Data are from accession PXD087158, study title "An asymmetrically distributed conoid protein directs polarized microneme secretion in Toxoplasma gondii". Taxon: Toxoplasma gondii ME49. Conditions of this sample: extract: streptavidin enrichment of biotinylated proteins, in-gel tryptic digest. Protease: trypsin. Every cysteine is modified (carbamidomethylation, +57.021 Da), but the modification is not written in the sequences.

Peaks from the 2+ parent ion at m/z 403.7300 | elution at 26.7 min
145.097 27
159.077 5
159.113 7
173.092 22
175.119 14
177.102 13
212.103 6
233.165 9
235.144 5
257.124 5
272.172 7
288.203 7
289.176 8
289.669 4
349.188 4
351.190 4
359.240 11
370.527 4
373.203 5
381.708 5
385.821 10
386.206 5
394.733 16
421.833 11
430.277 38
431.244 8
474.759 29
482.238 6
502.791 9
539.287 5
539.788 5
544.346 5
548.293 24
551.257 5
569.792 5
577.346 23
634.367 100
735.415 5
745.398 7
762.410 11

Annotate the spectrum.
y6: 634.367
y4: 430.277
a2: 145.097
y5: 577.346
b2: 173.092
y1: 175.119
y3: 359.240
y5^2: 289.176
y2: 288.203
b3-18: 212.103
y7: 735.415
int. TG: 159.077

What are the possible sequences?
{"ATGFAALR": 0.99}

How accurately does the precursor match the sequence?
The theoretical m/z is 403.7296, which gives an error of +1.0 ppm.

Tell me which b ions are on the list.
b2.

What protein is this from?
Inner membrane complex protein IMC2A (IMC2A, S8G6H2), residues 737 to 744.